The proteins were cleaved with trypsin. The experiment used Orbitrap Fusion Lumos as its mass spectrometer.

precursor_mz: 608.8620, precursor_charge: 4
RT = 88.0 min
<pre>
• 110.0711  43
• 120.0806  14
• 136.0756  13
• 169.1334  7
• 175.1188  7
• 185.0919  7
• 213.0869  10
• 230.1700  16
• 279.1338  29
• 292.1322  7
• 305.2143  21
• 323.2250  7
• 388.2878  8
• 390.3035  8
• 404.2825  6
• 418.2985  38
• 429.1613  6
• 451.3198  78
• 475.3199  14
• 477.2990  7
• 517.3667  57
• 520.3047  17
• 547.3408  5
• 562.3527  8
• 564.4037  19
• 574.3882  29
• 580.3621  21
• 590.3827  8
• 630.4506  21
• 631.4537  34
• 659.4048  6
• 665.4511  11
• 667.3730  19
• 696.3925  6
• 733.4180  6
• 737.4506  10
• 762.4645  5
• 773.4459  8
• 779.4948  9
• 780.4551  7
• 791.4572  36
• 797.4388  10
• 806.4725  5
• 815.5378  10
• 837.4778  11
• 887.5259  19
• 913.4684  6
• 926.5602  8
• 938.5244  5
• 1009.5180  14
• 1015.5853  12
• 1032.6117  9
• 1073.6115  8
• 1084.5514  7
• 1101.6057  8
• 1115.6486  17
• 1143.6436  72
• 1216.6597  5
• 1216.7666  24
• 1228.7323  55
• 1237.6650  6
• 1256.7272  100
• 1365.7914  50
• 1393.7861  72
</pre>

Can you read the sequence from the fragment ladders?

The 4+ precursor ion, m/z 608.8620, has neutral mass 2431.419 Da.

Reading the y ions from the C-terminus, with water plus a proton (19.018) as the start:
y1 451.3198: +432.3020 = K(+304.21)
y2 564.4037: +113.0839 = L/I
y3 665.4511: +101.0474 = T
y4 779.4948: +114.0437 = N
y5 926.5602: +147.0654 = F
Delta (MH+ - last y): 1505.87 = an unassigned stretch

The b series is read from the N-terminus and starts from a proton (1.007):
b? 887.5259: +886.5186 = an unassigned stretch
b? 1015.5853: +128.0594 = Q
b? 1143.6436: +128.0583 = Q
b? 1256.7272: +113.0836 = L/I
b? 1393.7861: +137.0589 = H

Joining the ladders at b 1393.7861 and y 926.5602: 113.09 = L/I

The steps fix <886.5186>QQLHLFNTLK[+304.2071], where a mass stands for residues that they leave open. Any L could be I.

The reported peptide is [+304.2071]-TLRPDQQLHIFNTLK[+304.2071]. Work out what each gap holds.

- [+304.2071]-TLRPD: calculated 886.520, observed 886.5186
The peptide's calculated mass is 2431.420 Da.

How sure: confident
Ions assigned: y1 at 451.3198; y2 at 564.4037; y3 at 665.4511; y4 at 779.4948; y5 at 926.5602; b5 at 887.5259; b6 at 1015.5853; b7 at 1143.6436; b8 at 1256.7272; b9 at 1393.7861; y4-NH3 at 762.4645; a7 at 1115.6486; a8 at 1228.7323; a9 at 1365.7914; Imm-H at 110.0711; Imm-F at 120.0806; intact tag at 305.2143